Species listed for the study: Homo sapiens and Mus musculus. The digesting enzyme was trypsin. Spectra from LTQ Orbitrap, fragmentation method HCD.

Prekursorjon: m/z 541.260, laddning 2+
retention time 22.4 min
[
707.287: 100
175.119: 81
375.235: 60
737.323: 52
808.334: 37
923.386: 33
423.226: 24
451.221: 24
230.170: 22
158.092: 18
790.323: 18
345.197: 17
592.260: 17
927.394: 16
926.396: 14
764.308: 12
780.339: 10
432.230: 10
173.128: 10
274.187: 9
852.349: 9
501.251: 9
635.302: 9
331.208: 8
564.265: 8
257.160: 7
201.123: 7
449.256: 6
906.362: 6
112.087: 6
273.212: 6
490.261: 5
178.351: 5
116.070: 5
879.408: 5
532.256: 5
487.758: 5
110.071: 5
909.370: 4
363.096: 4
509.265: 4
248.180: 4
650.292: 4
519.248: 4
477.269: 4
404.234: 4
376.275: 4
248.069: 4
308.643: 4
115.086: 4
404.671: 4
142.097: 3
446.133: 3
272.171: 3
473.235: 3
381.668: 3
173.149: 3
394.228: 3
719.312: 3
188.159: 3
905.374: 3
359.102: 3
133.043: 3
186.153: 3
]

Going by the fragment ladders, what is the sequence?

Precursor m/z = 541.260, charge = 2+, neutral mass = 1080.505 Da.

From a start of water plus a proton (19.018), the y ions read from the C-terminal end:
y1 175.119: +156.101 = R
y2 274.187: +99.068 = V
y3 375.235: +101.048 = T
y4 490.261: +115.026 = D
y5 650.292: +160.031 = C(+57.02)
y6 737.323: +87.031 = S
From the last y ion to the whole peptide (MH+): 344.19 = D with the terminal +229.16

From the N-terminus, the b series, with one proton (1.007) as its origin:
b1 345.197: +344.190 = D with the terminal +229.16
b2 432.230: +87.033 = S
b3 592.260: +160.030 = C(+57.02)
b4 707.287: +115.027 = D
b5 808.334: +101.047 = T
Difference between MH+ less water and the last b ion: 255.17 = tentatively R + V, order unknown

(tmt)-DSC(cam)DTVR matches; calculated mass 1080.507 Da.

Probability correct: 99%
Peak annotations: 707.287 b4 | 175.119 y1 | 375.235 y3 | 737.323 y6 | 808.334 b5 | 230.170 intact tag | 158.092 y1-NH3 | 790.323 b5-H2O | 345.197 b1 | 592.260 b3 | 780.339 a5 | 432.230 b2 | 173.128 internal TV-CO | 274.187 y2 | 564.265 a3 | 257.160 y2-NH3 | 201.123 internal TV | 112.087 R-NH3 immonium | 490.261 y4 | 532.256 precursor-H2O++ | 363.096 internal SC(cam)D | 650.292 y5 | 404.234 a2 | 248.069 internal SC(cam) | 473.235 y4-NH3 | 719.312 y6-H2O | 133.043 C(cam) immonium